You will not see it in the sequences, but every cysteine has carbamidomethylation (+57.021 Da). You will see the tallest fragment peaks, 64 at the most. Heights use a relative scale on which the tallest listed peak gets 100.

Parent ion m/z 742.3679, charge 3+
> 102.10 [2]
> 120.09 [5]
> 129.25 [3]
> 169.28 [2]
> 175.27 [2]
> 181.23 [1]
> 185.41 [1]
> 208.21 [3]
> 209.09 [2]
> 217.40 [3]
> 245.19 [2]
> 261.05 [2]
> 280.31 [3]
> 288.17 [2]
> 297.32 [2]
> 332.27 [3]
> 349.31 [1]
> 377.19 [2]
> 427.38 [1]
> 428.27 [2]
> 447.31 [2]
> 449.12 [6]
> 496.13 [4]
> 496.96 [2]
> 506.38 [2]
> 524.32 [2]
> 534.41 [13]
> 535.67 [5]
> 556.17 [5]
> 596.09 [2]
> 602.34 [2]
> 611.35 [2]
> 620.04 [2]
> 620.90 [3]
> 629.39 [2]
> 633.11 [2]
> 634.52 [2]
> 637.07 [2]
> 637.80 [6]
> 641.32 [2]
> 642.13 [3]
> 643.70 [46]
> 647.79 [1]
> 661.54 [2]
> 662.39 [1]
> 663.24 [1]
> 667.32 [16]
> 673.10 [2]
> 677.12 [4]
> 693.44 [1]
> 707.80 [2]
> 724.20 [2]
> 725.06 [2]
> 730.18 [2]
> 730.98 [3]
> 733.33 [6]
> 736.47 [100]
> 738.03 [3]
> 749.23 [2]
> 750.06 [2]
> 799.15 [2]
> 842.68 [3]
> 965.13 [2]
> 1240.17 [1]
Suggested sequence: QPAPFSDEIEVDFSKPYVR with an M+1 precursor
Probability correct: 85%
Other possibilities: anything else 15%
Modifications: none
Share of listed intensity explained: 62%
Backbone bonds with an ion: 8 of 18
Protein: Choline-phosphate cytidylyltransferase A (Pcyt1a, P49586)
Organism: Mus musculus
Neutral mass: 2224.082 Da (M+1 peak)
Residues whose order the peaks leave open: Q1-P2, P4-F5, D7-E8, I9-V11, D12-K15, P16-V18
Peak labels: imm(F) 120.09, y1 175.27, b2-H2O 208.21, b3 297.32, b4-NH3 377.19, y8^2 506.38, y4 534.41, y16^3 643.70, y17^3 667.32, y11^2 677.12, p-H2O^3 736.47, y13^2 799.15, y14^2 842.68

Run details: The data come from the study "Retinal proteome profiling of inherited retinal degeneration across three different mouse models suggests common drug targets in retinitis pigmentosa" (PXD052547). The sample was taken from Mus musculus. Proteins were proteolysed with trypsin. Which instrument and fragmentation? Orbitrap Fusion Lumos and HCD. The fragment scans are low resolution (about ±0.5 m/z).